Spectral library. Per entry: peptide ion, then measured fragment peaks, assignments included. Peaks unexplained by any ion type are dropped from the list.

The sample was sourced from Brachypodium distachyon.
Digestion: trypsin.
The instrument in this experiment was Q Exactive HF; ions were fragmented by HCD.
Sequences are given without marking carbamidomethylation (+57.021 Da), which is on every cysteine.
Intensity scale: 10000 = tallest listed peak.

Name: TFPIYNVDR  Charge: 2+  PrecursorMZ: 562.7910
221.129 = 10000 <a2>; 666.321 = 7432 <y5>; 183.149 = 7061 <internal PI-28>; 876.458 = 6035 <y7>; 120.081 = 4065 <imm(F)>; 175.119 = 3289 <y1>
211.144 = 2783 <internal PI>; 438.733 = 2473 <y7(2+)>; 779.406 = 2225 <y6>; 249.123 = 2177 <b2>; 503.258 = 1304 <y4>; 136.076 = 1026 <imm(Y)>
217.134 = 452 <internal FP-28>; 158.093 = 443 <y1-17>; 231.113 = 418 <b2-18>; 389.216 = 355 <y3>; 245.129 = 320 <internal FP>; 488.254 = 283 <internal PIYN>
290.147 = 261 <y2>; 278.115 = 252 <internal YN>; 374.208 = 247 <internal PIY>; 346.176 = 242 <b3>; 649.294 = 220 <y5-17>; 486.231 = 210 <y4-17>
859.435 = 179 <y7-17>; 587.322 = 175 <internal PIYNV>; 273.118 = 172 <y2-17>; 702.343 = 148 <internal PIYNVD>; 858.450 = 146 <y7-18>
ID confidence: 0.99

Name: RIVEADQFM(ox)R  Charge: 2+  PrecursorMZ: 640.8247
608.826 = 10000 <p-64(2+)>; 684.368 = 1532 <b6>; 175.119 = 1385 <y1>; 533.284 = 995 <y4-64>; 597.290 = 854 <y4>; 120.081 = 662 <imm(F)>
931.499 = 477 <a8>; 157.109 = 403 <y1-18>; 812.428 = 402 <b7>; 632.314 = 397 <p-17(2+)>; 498.311 = 290 <b4>; 631.820 = 277 <p-18(2+)>
158.093 = 272 <y1-17>; 112.087 = 251 <imm(R-17)>; 947.460 = 248 <y8-64>; 959.495 = 213 <b8>; 1042.529 = 193 <b9-64>; 719.342 = 178 <y6-64>
569.337 = 169 <b5>; 667.339 = 162 <b6-17>; 270.191 = 134 <b2>
ID confidence: 0.99

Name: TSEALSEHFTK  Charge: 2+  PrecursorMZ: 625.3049
129.102 = 10000 <y1-18>; 147.113 = 3764 <y1>; 748.362 = 2449 <y6>; 189.087 = 2198 <b2>; 110.071 = 1974 <imm(H)>; 130.087 = 1882 <y1-17>
861.448 = 1875 <y7>; 161.092 = 1833 <a2>; 300.119 = 1795 <b3-18>; 932.484 = 1792 <y8>; 171.076 = 1679 <b2-18>; 532.284 = 1306 <y4>
1062.530 = 1229 <y9 isotope>; 389.165 = 1039 <b4>; 1061.529 = 930 <y9>; 318.129 = 924 <b3>; 616.307 = 827 <p-18(2+)>; 288.119 = 724 <internal SEA>
458.232 = 693 <y8-17(2+)>; 661.320 = 667 <y5>; 371.155 = 633 <b4-18>; 248.159 = 630 <y2>; 395.225 = 578 <y3>; 120.081 = 541 <imm(F)>
1043.503 = 524 <y9-18>; 522.257 = 450 <y9-18(2+)>; 230.149 = 385 <y2-18>
ID confidence: 0.99